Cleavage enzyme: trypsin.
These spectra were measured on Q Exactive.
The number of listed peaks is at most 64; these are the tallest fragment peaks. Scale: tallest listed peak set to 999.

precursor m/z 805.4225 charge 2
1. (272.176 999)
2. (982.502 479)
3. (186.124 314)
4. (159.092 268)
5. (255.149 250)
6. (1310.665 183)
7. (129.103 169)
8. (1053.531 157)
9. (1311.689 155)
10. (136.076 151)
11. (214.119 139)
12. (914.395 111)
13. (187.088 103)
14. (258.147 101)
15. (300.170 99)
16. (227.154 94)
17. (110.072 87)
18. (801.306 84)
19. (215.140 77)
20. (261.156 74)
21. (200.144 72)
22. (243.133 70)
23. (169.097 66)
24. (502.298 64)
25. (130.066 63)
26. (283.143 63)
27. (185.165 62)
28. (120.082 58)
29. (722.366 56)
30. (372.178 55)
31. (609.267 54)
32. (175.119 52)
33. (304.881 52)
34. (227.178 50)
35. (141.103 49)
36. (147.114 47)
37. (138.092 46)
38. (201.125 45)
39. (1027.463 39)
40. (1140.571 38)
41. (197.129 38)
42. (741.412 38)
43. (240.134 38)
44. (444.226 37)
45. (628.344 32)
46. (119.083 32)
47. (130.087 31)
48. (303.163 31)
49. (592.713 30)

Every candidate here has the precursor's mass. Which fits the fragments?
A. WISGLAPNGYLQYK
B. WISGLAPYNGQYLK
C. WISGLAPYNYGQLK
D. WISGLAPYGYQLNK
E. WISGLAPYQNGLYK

WISGLAPYGYQLNK, candidate D. Series b and y, matched ions: 7 for A, 7 for B, 7 for C, 9 for D and 7 for E.

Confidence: high
Identified fragments:
a2+: 272.176
y8+: 982.502
W immonium: 159.092
y12+: 1310.665
y1-H2O+: 129.103
y9+: 1053.531
Y immonium: 136.076
internal ISG: 258.147
b2+: 300.170
y2+: 261.156
internal AP: 169.097
y4+: 502.298
internal PYGYQ: 609.267
internal AP-CO: 141.103
y1+: 147.114
internal IS: 201.125
internal ISG-H2O: 240.134
b4+: 444.226
b6+: 628.344
y1-NH3+: 130.087